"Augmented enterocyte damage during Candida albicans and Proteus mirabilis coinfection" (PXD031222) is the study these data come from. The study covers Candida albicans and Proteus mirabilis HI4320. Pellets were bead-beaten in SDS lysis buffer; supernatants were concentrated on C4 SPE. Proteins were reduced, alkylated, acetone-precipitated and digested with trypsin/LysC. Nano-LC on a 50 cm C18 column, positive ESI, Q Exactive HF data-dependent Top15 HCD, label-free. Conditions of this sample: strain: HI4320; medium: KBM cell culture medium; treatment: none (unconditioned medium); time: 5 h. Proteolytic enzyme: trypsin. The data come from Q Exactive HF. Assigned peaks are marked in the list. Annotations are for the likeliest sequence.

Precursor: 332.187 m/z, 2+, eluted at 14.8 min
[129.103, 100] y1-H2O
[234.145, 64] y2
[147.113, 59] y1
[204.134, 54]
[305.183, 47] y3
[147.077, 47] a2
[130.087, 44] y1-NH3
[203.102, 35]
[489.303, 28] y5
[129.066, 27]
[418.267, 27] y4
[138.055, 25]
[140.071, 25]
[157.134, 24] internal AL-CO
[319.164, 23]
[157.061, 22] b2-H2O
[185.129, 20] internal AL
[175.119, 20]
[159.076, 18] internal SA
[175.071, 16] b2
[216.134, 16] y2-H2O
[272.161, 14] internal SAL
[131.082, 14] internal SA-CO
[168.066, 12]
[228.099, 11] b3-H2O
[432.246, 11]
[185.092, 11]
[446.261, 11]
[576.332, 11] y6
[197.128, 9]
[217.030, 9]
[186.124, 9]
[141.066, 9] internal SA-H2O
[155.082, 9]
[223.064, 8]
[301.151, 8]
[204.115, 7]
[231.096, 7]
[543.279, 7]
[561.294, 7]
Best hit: SSALASK (99%)
Modified residues: none | Chemical formula: C27H50N8O11 | Intensity explained: 64% | Bond coverage: 6 of 6 | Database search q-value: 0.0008 | Order taken from the database: none